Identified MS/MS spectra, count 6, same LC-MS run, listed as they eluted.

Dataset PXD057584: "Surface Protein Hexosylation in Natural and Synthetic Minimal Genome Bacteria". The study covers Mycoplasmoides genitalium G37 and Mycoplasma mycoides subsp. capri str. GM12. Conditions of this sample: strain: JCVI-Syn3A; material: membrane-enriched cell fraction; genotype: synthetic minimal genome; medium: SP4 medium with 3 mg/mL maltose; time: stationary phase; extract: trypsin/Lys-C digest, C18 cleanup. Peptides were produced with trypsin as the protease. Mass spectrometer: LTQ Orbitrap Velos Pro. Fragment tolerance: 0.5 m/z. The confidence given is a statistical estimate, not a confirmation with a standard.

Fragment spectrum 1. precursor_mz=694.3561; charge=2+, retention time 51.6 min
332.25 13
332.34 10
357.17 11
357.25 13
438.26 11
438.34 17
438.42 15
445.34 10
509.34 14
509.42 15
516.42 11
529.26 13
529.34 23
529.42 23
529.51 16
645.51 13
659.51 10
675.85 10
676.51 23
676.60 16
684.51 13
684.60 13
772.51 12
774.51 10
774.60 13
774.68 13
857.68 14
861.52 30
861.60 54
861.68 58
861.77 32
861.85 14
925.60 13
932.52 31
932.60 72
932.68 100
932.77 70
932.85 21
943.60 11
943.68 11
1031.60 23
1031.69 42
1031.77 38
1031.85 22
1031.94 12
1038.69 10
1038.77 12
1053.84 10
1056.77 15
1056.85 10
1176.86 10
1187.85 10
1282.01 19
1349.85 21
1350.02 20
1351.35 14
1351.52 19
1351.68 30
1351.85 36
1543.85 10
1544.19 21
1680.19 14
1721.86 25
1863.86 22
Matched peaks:
  332.25 y3+
  445.34 y4+
  516.42 y5+
  645.51 y6+
  774.68 y7+
  861.68 y8+
  932.68 y9+
  1031.69 y10+
  357.25 b3+
  943.68 b9+
  1056.77 b10+
  438.34 b4-H2O+
  509.42 b5-H2O+
  925.60 b9-H2O+
  1038.77 b10-H2O+
Sequence: ENIVASEEAINAK
Confidence in the match: 0.90
PTMs: none
Theoretical neutral mass: 1386.6991 Da
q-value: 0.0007
From protein: Trigger factor (tig, Q6MTF5)
Position in protein: 373-385
Precursor neutral mass: 1386.698 Da

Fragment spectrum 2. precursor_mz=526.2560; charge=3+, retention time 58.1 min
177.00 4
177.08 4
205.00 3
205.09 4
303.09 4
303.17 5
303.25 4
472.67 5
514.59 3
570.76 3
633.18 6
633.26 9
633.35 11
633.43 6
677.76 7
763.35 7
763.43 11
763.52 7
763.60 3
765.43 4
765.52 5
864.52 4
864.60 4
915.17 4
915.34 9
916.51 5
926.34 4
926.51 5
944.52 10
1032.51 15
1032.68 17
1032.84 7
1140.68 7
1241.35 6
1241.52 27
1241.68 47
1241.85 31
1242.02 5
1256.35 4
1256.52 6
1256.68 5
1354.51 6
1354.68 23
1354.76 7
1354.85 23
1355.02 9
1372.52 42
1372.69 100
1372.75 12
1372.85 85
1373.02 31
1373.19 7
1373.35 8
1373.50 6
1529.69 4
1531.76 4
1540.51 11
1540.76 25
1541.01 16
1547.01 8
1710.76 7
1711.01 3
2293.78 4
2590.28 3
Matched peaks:
  303.17 y2+
  633.35 y5+
  1140.68 y10+
  570.76 y10++
  1241.68 y11+
  1372.69 y12+
  205.09 b2+
  944.52 b9+
  472.67 b9++
  1354.85 y12-H2O+
  926.51 b9-H2O+
  1256.52 b12-H2O+
  177.08 a2+
Sequence: GFMTTVHAVTNDQR
Confidence in the match: 0.90
PTMs: none
Theoretical neutral mass: 1575.7464 Da
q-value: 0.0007
From protein: Glyceraldehyde-3-phosphate dehydrogenase (gap, A0AAE2EJ88)
Position in protein: 172-185
Precursor neutral mass: 1575.746 Da

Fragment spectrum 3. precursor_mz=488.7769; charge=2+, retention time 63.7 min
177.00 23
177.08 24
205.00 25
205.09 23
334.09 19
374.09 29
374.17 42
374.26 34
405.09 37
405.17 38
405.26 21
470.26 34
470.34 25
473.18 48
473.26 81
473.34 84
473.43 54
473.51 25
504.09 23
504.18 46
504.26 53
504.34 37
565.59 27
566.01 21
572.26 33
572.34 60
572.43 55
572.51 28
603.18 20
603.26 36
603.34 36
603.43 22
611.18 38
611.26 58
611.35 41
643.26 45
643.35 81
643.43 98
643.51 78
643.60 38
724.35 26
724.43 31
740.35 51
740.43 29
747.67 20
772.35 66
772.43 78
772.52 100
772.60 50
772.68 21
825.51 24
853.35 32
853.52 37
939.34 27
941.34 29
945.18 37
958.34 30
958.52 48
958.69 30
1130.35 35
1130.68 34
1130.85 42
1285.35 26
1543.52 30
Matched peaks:
  374.17 y3+
  473.34 y4+
  572.34 y5+
  643.43 y6+
  772.52 y7+
  205.00 b2+
  334.09 b3+
  405.17 b4+
  504.26 b5+
  603.26 b6+
  177.08 a2+
Sequence: GFEAVVNIK
Confidence in the match: 0.99
PTMs: none
Theoretical neutral mass: 975.5389 Da
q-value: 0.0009
From protein: Isoleucine--tRNA ligase (ileS, Q6MT28)
Position in protein: 824-832
Precursor neutral mass: 975.539 Da

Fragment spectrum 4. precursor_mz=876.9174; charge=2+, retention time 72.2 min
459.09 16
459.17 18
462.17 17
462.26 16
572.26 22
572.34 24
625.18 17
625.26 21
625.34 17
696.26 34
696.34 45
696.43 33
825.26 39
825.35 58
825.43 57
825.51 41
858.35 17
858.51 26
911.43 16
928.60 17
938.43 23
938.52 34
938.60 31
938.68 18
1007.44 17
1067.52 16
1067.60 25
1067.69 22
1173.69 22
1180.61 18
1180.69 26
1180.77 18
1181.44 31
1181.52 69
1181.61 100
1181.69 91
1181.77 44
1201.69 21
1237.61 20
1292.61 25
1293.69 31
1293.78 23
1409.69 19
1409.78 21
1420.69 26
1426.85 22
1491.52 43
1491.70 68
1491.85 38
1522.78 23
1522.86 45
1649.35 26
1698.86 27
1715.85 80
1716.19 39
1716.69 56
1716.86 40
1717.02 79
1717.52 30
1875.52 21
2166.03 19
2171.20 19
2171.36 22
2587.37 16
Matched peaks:
  462.17 y4+
  625.26 y5+
  696.34 y6+
  825.35 y7+
  938.52 y8+
  1067.60 y9+
  1181.61 y10+
  1409.78 y12+
  1522.86 y13+
  459.17 b4+
  572.34 b5+
  928.60 b8+
  911.43 b8-NH3+
Sequence: TELDINEIEAYNSNK
Confidence in the match: 0.90
PTMs: none
Theoretical neutral mass: 1751.8214 Da
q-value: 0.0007
From protein: Thymidine kinase (tdk, Q8VVL0)
Position in protein: 2-16
Precursor neutral mass: 1751.820 Da

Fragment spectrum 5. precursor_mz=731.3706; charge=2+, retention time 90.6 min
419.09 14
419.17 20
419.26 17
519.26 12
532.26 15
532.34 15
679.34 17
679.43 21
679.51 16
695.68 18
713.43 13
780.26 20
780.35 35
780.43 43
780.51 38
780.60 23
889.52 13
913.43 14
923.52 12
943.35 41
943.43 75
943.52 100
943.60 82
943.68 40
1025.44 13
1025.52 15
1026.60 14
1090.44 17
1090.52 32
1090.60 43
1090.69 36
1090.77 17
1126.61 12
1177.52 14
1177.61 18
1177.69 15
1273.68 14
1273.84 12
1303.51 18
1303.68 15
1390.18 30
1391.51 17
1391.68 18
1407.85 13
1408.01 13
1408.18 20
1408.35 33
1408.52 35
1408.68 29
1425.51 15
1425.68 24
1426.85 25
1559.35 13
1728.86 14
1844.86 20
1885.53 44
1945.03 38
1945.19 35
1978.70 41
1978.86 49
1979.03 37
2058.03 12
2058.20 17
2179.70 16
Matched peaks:
  419.17 y4+
  532.26 y5+
  679.43 y6+
  780.43 y7+
  943.52 y8+
  1090.60 y9+
  1177.61 y10+
  519.26 b5+
  1273.68 y11-H2O+
  913.43 b8-NH3+
  1025.52 b9-H2O+
  1126.61 b10-H2O+
Sequence: IGNSFYTFLTGNK
Confidence in the match: 0.90
PTMs: none
Theoretical neutral mass: 1460.7300 Da
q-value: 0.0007
From protein: FtsX-like permease family protein (TS59_0506, A0AAE2EHA9)
Position in protein: 281-293
Precursor neutral mass: 1460.727 Da

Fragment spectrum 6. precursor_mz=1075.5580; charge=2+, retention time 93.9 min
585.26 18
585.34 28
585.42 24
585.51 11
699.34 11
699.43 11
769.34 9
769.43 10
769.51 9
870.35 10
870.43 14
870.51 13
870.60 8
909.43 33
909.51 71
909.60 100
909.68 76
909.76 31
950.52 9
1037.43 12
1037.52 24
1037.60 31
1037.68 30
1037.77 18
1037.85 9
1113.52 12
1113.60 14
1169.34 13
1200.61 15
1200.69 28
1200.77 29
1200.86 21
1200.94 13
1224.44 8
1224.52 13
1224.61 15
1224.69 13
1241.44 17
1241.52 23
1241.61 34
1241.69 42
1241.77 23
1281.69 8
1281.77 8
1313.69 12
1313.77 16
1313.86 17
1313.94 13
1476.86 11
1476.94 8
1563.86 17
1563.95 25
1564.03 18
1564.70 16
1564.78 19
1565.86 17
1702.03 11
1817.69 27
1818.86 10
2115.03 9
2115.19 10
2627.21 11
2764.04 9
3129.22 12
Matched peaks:
  585.34 y5+
  699.43 y6+
  909.60 y8+
  1037.60 y9+
  1200.77 y10+
  1313.86 y11+
  1476.86 y12+
  1563.95 y13+
  950.52 b8+
  1113.60 b9+
  1241.69 b10+
  1224.61 b10-NH3+
Sequence: MNQNVSYLYQPLNPSLLR
Confidence in the match: 0.90
PTMs: none
Theoretical neutral mass: 2149.0990 Da
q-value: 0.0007
From protein: Phosphoenolpyruvate-protein phosphotransferase (ptsI, A0AAE2EHF9)
Position in protein: 466-483
Precursor neutral mass: 2149.101 Da